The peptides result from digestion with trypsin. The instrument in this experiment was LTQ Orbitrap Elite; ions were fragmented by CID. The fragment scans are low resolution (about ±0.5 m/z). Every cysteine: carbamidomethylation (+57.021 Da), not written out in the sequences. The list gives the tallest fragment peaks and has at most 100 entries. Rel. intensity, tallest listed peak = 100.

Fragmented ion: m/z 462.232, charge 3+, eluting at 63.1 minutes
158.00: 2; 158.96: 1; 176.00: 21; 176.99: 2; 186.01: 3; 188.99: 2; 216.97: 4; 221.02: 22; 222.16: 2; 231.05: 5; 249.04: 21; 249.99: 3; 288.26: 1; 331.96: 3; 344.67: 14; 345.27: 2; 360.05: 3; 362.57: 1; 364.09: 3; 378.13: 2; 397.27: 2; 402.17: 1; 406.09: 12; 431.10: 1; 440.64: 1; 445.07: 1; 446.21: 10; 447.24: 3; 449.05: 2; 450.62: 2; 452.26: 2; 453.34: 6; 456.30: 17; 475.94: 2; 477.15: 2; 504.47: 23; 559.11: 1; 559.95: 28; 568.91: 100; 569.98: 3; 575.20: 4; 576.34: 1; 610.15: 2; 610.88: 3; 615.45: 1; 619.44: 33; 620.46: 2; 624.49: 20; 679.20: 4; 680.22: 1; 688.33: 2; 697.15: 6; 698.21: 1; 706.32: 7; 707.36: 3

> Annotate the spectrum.
446.21	y4
575.20	y5
344.67	y6^2+
475.94	y8^2+
504.47	y9^2+
568.91	y10^2+
619.44	y11^2+
249.04	b2
697.15	b6
406.09	b7^2+
559.95	y10-H2O^2+
231.05	b2-H2O
360.05	b3-H2O
679.20	b6-H2O
221.02	a2
456.30	prec-H2O^3+
447.24	y4 13C
576.34	y5 13C
680.22	b6-H2O 13C
698.21	b6 13C

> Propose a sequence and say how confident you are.
FTEGFDIENGKK
Match confidence: confident, 99%

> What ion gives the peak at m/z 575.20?
m/z 575.20 represents y5, namely the last 5 residues (ENGKK), charge 1+.